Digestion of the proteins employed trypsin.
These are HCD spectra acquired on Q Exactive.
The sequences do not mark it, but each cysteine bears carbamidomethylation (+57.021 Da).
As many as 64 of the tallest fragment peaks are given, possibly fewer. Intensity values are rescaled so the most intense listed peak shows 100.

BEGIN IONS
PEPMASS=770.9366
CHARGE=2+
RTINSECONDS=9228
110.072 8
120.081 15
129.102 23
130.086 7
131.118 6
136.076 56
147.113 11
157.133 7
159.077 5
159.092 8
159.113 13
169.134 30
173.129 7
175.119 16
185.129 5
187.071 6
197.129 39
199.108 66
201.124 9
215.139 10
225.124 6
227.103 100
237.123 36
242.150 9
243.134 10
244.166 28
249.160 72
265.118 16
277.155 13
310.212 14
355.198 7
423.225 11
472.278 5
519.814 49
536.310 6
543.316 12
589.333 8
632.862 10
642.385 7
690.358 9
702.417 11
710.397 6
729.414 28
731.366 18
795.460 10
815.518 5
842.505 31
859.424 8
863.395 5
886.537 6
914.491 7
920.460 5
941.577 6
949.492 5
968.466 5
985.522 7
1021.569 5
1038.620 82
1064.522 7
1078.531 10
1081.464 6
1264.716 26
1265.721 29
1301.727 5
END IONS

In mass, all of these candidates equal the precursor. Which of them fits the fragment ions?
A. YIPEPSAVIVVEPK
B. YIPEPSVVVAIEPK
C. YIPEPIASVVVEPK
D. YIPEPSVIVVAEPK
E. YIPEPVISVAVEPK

Option E: YIPEPVISVAVEPK.

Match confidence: high, 99%
Identified fragments:
147.113: y1 +K
244.166: y2 +P
472.278: y4 +VE
543.316: y5 +A
642.385: y6 +V
729.414: y7 +S
842.505: y8 +I
1038.620: y10 +PV
519.814: y10²⁺
1264.716: y12 +PE
632.862: y12²⁺
277.155: b2 +YI
129.102: y1-H2O
130.086: y1-NH3
355.198: y3-H2O
249.160: a2
169.134: int(PV-CO)
173.129: int(IS-CO)
197.129: int(PV)
199.108: int(PE-CO)
201.124: int(IS)
227.103: int(PE)
310.212: int(PVI)
423.225: int(PEPV)
536.310: int(PEPVI)
136.076: immonium Y
1265.721: y12 iso1